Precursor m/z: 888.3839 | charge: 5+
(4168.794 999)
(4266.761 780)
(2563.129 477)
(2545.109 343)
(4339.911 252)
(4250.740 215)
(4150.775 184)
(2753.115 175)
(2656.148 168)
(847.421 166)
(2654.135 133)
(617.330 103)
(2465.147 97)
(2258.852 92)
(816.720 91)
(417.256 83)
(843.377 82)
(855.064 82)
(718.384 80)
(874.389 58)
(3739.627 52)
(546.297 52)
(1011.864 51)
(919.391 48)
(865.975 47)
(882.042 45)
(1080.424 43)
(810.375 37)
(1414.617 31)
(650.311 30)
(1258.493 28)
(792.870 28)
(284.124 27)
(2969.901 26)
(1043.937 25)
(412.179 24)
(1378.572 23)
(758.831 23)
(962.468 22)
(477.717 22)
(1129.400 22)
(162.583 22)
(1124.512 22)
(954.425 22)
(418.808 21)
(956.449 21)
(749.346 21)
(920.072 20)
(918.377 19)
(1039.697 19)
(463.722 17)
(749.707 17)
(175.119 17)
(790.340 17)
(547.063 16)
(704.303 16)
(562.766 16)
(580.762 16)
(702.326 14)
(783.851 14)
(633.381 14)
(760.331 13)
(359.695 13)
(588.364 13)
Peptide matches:
- LGPGEQYEIHSGTTNTPSVIVHVC[Carbamidomethyl]EDDEDS[Phospho]EDETAEGGKR - high, 90%
Modified residues: carbamidomethylation on C24 and phosphorylation on S30
Elemental formula: C179H278N51O77PS
Share of listed intensity explained: 23%
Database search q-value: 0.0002
Source protein: Calcipressin-1-like isoform X1 (LOC113044613, A0A6P6JLB2)
Measured neutral mass: 4436.883 Da
Order not fixed by the main ion series: L1-E8, I9-H10, S11-N15, P17-V21, H22-D29, S30-E31, G37-K39
Peaks accounted for: {"y(1)": 175.119, "y(4)": 417.256, "y(5)": 546.297, "y(6)": 617.330, "y(7)": 718.384, "y(7)²⁺": 359.695, "y(8)": 847.421, "y(9)": 962.468, "y(11)": 1258.493, "y(19)²⁺": 1129.400, "y(24)": 2753.115, "y(24)³⁺": 918.377, "b(8)": 874.389, "b(10)²⁺": 562.766, "b(15)²⁺": 792.870, "b(16)²⁺": 843.377, "y(11)-H3PO4²⁺": 580.762, "y(19)-H3PO4²⁺": 1080.424, "y(38)-NH3": 4250.740, "b(15)-H2O²⁺": 783.851, "internal PGE": 284.124, "internal PGEQ": 412.179}

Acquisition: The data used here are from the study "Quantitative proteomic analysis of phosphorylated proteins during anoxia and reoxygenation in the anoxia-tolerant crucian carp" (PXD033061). The biological source of the sample is Carassius carassius. Experimental condition: material: brain; extract: phosphopeptides (TiO2 enrichment). Digestion was done with trypsin. Tandem mass spectra were obtained on Q Exactive.